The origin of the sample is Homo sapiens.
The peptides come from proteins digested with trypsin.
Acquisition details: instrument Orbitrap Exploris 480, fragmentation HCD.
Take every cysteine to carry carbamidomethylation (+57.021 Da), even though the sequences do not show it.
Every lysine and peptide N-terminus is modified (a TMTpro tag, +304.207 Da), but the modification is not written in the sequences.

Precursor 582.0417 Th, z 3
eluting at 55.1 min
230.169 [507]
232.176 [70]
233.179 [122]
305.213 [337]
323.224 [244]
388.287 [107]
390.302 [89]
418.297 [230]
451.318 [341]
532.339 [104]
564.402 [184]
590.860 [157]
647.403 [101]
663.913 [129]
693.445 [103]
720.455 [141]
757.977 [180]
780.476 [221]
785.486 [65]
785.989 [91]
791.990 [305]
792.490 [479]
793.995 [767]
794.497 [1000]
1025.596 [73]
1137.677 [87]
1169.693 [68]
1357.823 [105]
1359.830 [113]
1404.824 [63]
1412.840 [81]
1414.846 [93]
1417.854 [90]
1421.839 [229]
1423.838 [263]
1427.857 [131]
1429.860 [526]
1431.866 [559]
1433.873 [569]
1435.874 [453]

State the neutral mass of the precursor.
1743.103 Da, from (m/z − 1.00728) × 3.

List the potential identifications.
LNKSELK (0.99)

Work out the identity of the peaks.
305.213 -> whole tag, 390.302 -> a1, 418.297 -> b1, 451.318 -> y1, 532.339 -> b2, 564.402 -> y2, 590.860 -> b5^2+, 647.403 -> b6^2+, 663.913 -> y6^2+, 693.445 -> y3, 780.476 -> y4

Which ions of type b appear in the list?
b1, b2, b5 and b6.

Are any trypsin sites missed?
1 missed: after K3.

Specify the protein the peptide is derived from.
Protein S100-A4 (S100A4, P26447), residues 29 to 35.

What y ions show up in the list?
y1, y2, y3, y4 and y6.